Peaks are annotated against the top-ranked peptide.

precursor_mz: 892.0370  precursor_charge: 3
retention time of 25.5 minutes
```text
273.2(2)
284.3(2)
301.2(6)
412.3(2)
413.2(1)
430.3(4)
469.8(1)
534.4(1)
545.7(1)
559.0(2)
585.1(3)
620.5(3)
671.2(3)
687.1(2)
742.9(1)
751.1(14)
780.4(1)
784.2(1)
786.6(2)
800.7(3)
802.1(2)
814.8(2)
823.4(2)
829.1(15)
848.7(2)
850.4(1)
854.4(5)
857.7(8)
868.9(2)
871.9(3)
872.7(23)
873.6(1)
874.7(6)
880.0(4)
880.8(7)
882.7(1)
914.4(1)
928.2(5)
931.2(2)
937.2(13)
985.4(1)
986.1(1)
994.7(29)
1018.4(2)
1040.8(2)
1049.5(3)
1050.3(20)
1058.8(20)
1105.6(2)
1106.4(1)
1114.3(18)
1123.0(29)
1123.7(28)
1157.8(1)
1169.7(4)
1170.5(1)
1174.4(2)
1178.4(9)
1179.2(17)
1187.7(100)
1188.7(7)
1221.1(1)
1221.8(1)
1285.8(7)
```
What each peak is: 823.4 [y6], 585.1 [y9^2 +TED], 620.5 [y10^2 +A], 671.2 [y11^2 +T], 751.1 [y12^2 +C[+57.0215]], 800.7 [y13^2 +V], 829.1 [y14^2 +G], 872.7 [y15^2 +S], 937.2 [y16^2 +E], 994.7 [y17^2 +D], 1058.8 [y18^2 +Q], 1187.7 [y20^2 +EE], 854.4 [y21^3 +W], 301.2 [b2 +NW], 928.2 [y16-H2O^2], 1178.4 [y20-H2O^2], 284.3 [b2-NH3], 1114.3 [y19-H2O^2 or b19-H2O^2], 1123.0 [b19^2 or y19^2]
Peptide: NWEEQDESGVC[+57.0215]TATEDYDDVRR [99%]
Modified residues: carbamidomethylation on C11 | Elemental formula: C108H160N32O46S | Precursor mass error: +0.2 ppm | Neutral mass: 2673.089 Da | Stretches of unproven order: T14-D16, Y17-R22

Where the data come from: The study covers Acetobacterium wieringae and Anaerotignum neopropionicum DSM 3847. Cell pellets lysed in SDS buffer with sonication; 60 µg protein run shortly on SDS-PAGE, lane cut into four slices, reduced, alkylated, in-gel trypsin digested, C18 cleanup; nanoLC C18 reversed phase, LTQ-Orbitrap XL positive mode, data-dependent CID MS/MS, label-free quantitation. Conditions of this sample: strain: Acetobacterium wieringae strain JM + Anaerotignum neopropionicum DSM 3847; material: cell pellet; treatment: carbon monoxide with 20 mM acetate; medium: basal medium with 1 mM formate, 0.1 g/L yeast extract, 20 mM acetate, CO/N2/CO2 (50:30:20) headspace; time: day 4; extract: SDS lysate, in-gel trypsin digest; fraction: gel slice 2. The digesting enzyme was trypsin. The method of fragmentation was CID. Expect fragment mass errors of up to 0.5 m/z.